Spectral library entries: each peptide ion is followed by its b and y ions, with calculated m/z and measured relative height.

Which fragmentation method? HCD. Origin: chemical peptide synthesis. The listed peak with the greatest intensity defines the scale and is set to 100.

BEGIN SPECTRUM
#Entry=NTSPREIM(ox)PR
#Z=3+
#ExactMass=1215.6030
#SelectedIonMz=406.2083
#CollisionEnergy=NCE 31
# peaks
136.589 | 2 y2 2+
175.119 | 18 y1
216.098 | 12 b2
272.172 | 46 y2
409.221 | 8 y6 2+
419.207 | 17 y3
457.747 | 100 y7 2+
501.263 | 54 y8 2+
532.291 | 4 y4
551.787 | 26 y9 2+
661.334 | 8 y5
END SPECTRUM

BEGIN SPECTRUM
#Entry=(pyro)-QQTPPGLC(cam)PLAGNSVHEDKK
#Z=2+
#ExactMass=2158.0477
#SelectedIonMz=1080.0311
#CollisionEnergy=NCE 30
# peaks
240.098 | 5 b2
275.208 | 12 y2
341.146 | 9 b3
390.235 | 5 y3
438.198 | 5 b4
519.277 | 6 y4
592.273 | 9 b6
647.841 | 4 y12 2+
656.336 | 14 y5
705.357 | 6 b7
727.856 | 3 y13 2+
755.405 | 2 y6
784.398 | 3 y14 2+
842.437 | 5 y7
861.436 | 7 y16 2+
865.387 | 4 b8
909.962 | 100 y17 2+
960.486 | 7 y18 2+
1013.501 | 16 y9
1084.538 | 11 y10
1294.675 | 34 y12
1454.706 | 20 y13
1624.811 | 4 y15
1721.864 | 8 y16
END SPECTRUM

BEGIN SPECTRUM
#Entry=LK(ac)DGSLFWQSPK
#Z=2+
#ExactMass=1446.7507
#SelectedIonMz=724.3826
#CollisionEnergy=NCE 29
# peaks
147.113 | 2 y1
244.166 | 12 y2
284.197 | 36 b2
331.198 | 17 y3
399.224 | 13 b3
456.245 | 1 b4
459.256 | 9 y4
525.274 | 3 y9 2+
543.277 | 2 b5
645.336 | 17 y5
656.361 | 2 b6
667.841 | 15 y11 2+
792.404 | 21 y6
803.430 | 2 b7
905.488 | 11 y7
989.509 | 1 b8
992.520 | 7 y8
1049.542 | 29 y9
1117.568 | 1 b9
1164.568 | 100 y10
1204.600 | 2 b10
1334.674 | 5 y11
END SPECTRUM

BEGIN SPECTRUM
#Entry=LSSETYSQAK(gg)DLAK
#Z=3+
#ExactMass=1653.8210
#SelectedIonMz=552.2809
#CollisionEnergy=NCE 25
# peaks
147.113 | 12 y1
201.123 | 44 b2
218.150 | 10 y2
331.234 | 9 y3
344.703 | 1 y5 2+
380.222 | 5 y6 2+
417.198 | 2 b4
444.251 | 3 y7 2+
446.261 | 15 y4
487.767 | 12 y8 2+
518.246 | 2 b5
569.299 | 12 y9 2+
605.291 | 1 b10 2+
619.822 | 30 y10 2+
662.804 | 1 b11 2+
681.309 | 4 b6
684.344 | 11 y11 2+
688.399 | 21 y5
719.346 | 15 b12 2+
727.860 | 97 y12 2+
759.436 | 32 y6
768.341 | 2 b7
771.376 | 100 y13 2+
887.495 | 13 y7
896.400 | 1 b8
974.527 | 27 y8
1137.590 | 10 y9
1238.638 | 5 y10
END SPECTRUM

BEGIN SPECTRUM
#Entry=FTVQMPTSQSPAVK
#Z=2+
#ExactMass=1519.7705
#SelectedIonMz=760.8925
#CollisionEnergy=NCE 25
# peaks
147.113 | 3 y1
249.123 | 8 b2
348.192 | 2 b3
414.271 | 7 y4
457.751 | 4 y9 2+
476.250 | 16 b4
501.303 | 5 y5
523.271 | 4 y10 2+
587.300 | 4 y11 2+
607.291 | 16 b5
629.362 | 1 y6
636.834 | 7 y12 2+
716.394 | 3 y7
817.441 | 3 y8
914.494 | 100 y9
1045.535 | 30 y10
1173.593 | 12 y11
1272.662 | 3 y12
END SPECTRUM

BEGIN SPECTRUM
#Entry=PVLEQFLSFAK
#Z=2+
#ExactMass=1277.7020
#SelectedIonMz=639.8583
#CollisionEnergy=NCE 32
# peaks
147.113 | 26 y1
197.128 | 100 b2
218.150 | 19 y2
310.213 | 26 b3
365.218 | 15 y3
439.255 | 17 b4
452.250 | 34 y4
541.798 | 2 y9 2+
565.334 | 16 y5
567.314 | 9 b5
712.403 | 22 y6
714.382 | 9 b6
827.466 | 6 b7
840.461 | 22 y7
914.498 | 7 b8
969.504 | 41 y8
1061.567 | 1 b9
1082.588 | 93 y9
1181.656 | 18 y10
END SPECTRUM

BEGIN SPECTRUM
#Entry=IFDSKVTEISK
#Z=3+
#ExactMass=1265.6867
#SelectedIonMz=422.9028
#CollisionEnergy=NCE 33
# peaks
147.113 | 47 y1
234.145 | 91 y2
261.160 | 7 b2
347.229 | 36 y3
376.187 | 3 b3
402.745 | 18 y7 2+
446.261 | 42 y8 2+
476.271 | 17 y4
503.774 | 34 y9 2+
577.319 | 100 y5
676.388 | 74 y6
804.483 | 12 y7
891.515 | 13 y8
920.472 | 3 b8
1006.542 | 5 y9
END SPECTRUM

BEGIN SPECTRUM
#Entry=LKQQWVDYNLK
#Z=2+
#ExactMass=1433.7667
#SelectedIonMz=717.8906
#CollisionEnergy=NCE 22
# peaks
147.113 | 17 y1
242.186 | 90 b2
260.197 | 14 y2
370.245 | 46 b3
374.240 | 17 y3
469.243 | 4 y7 2+
498.303 | 18 b4
537.303 | 70 y4
588.296 | 39 b9 2+
597.301 | 37 y9 2+
644.838 | 9 b10 2+
652.330 | 50 y5
661.349 | 64 y10 2+
684.383 | 22 b5
751.398 | 57 y6
783.451 | 26 b6
898.478 | 50 b7
937.478 | 53 y7
1061.542 | 6 b8
1065.536 | 53 y8
1175.584 | 16 b9
1193.595 | 100 y9
1288.668 | 17 b10
END SPECTRUM

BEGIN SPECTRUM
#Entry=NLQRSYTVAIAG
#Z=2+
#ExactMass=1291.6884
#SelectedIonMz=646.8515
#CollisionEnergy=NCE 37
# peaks
147.076 | 14 y2
228.134 | 9 b2
260.160 | 3 y3
356.193 | 2 b3
381.698 | 2 b6 2+
432.222 | 14 b7 2+
481.756 | 2 b8 2+
512.294 | 5 b4
599.326 | 4 b5
762.389 | 10 b6
863.437 | 49 b7
937.510 | 1 y9
962.505 | 37 b8
1033.542 | 100 b9
1065.569 | 1 y10
1146.627 | 5 b10
END SPECTRUM

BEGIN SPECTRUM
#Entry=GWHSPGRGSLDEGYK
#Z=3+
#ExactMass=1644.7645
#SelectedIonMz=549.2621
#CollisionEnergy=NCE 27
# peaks
147.113 | 23 y1
244.108 | 12 b2
367.198 | 8 y3
381.167 | 19 b3
468.199 | 8 b4
496.240 | 19 y4
518.260 | 12 b10 2+
575.773 | 15 b11 2+
589.794 | 38 y11 2+
633.310 | 100 y12 2+
668.805 | 8 b13 2+
701.839 | 58 y13 2+
750.337 | 8 b14 2+
811.383 | 4 y7
END SPECTRUM

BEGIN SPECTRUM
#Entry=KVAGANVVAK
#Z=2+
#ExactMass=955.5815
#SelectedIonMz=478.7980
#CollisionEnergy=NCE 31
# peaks
147.113 | 15 y1
218.150 | 28 y2
228.171 | 9 b2
317.218 | 12 y3
530.330 | 3 y5
541.309 | 6 b6
640.378 | 22 b7
658.388 | 22 y7
729.425 | 100 y8
739.446 | 14 b8
828.494 | 44 y9
END SPECTRUM